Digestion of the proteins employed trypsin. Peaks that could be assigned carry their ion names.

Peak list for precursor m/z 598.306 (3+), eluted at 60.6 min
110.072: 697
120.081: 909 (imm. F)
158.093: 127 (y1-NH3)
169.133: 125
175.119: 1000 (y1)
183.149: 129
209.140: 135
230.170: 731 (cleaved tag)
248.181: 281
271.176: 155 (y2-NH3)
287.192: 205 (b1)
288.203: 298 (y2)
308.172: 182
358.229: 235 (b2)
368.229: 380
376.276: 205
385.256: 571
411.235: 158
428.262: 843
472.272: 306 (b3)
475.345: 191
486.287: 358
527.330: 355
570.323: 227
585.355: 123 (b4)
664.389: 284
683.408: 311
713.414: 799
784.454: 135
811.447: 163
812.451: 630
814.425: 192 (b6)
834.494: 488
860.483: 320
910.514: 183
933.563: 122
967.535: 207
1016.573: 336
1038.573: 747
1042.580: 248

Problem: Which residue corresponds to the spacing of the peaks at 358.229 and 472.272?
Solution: Peak-to-peak difference 114.043; matches asparagine (N), residue mass 114.043.

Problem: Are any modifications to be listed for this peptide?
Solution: Yes, record a TMT 6/10/11-plex tag on the N-terminus.

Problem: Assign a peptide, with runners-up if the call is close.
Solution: [TMT6plex]-GANLNDVDFSGADLR (prob. 99%)
Likely also present: [TMT6plex]-QAGLNFVGLHVPVGR, charge 3, m/z 598.35; its peaks: y4 428.262, b3 486.287, y5 527.330, y6 664.389, b5 713.414, y8 834.494, b6 860.483, y9 933.563, b8 1016.573